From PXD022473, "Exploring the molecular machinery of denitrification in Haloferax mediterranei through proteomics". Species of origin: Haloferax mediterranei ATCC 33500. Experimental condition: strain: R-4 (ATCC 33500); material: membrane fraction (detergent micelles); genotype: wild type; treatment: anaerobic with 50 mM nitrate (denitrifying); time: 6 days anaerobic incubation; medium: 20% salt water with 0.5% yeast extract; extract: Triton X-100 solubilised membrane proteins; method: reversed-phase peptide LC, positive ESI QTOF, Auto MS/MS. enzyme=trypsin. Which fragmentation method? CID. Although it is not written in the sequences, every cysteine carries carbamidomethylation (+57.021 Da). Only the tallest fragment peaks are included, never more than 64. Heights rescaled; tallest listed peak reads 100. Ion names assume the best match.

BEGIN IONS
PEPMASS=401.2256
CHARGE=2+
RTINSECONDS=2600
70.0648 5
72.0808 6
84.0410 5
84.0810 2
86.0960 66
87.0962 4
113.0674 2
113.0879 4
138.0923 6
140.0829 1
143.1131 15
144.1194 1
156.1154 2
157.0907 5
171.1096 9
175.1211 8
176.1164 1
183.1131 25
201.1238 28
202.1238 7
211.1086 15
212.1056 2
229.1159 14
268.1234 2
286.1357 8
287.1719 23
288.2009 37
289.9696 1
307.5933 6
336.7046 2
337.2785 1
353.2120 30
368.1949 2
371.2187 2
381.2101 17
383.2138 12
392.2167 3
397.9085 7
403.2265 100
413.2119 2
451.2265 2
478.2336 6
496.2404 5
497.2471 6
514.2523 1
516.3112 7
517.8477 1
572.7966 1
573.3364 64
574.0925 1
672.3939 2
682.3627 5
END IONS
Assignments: 175.12 is y1 +R | 288.20 is y2 +L | 403.23 is y3 +D | 516.31 is y4 +L | 573.34 is y5 +G | 287.17 is y5++ | 672.39 is y6 +V | 336.70 is y6++ | 229.12 is b2 +EV | 286.14 is b3 +G | 514.25 is b5 +LD | 211.11 is b2-H2O | 268.12 is b3-H2O | 381.21 is b4-H2O | 496.24 is b5-H2O | 201.12 is a2 | 392.22 is p-H2O++ | 72.08 is imm. V | 86.10 is imm. L/I
Sequence: EVGLDLR (confidence 0.99)
Modified residues: none
Elemental formula: C34H60N10O12
Calculated mass: 800.4392 Da
Error: -3.2 ppm
Share of listed intensity explained: 69%
From protein: Large ribosomal subunit protein uL10 (rplJ, I3R884)
Position in protein: 188-194
Measured neutral mass: 800.437 Da
Order taken from the database: none